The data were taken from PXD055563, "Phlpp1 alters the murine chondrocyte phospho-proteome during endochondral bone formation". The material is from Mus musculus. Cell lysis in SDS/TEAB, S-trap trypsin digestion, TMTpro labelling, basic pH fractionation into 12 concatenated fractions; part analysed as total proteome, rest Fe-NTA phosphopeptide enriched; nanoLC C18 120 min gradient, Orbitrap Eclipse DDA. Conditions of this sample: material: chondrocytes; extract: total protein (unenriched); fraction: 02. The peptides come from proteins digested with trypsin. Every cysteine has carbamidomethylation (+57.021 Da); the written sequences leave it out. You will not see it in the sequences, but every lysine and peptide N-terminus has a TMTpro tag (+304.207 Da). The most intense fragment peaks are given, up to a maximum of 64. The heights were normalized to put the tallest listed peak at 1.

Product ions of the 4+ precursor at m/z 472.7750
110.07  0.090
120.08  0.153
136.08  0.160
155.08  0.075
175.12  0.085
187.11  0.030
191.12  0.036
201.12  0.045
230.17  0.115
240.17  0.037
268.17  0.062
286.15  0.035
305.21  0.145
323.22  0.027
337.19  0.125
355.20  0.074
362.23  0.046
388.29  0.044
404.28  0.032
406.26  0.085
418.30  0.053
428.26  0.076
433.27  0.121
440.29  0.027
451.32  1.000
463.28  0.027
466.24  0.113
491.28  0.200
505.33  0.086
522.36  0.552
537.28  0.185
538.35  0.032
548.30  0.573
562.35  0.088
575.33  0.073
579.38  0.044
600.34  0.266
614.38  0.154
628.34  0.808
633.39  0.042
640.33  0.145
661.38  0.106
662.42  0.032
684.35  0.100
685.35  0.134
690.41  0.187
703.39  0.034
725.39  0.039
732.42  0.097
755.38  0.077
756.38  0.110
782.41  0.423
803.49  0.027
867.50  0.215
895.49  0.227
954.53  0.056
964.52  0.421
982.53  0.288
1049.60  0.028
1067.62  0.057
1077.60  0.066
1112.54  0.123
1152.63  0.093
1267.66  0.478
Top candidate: GEHPGLSIGDVAK - 99%
Mods: only the fixed ones
Precursor mass error: -0.1 ppm
Share of listed intensity explained: 60%
Backbone bonds with an ion: 11 of 12
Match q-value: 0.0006
Protein: High mobility group protein B1 (Hmgb1, P63158)
Protein positions: 115-127
Matched peaks:
110.07	immonium H
155.08	internal-PG
201.12	internal-LS
268.17	internal-PGL
305.21	whole tag
355.20	internal-PGLS
362.23	b1
451.32	y1
463.28	a2
491.28	b2
505.33	y2-NH3
522.36	y2
600.34	a3
628.34	b3
725.39	b4
782.41	b5
867.50	a6
895.49	b6
954.53	a7
964.52	b7-H2O
982.53	b7
1077.60	b8-H2O
1152.63	b9
1267.66	b10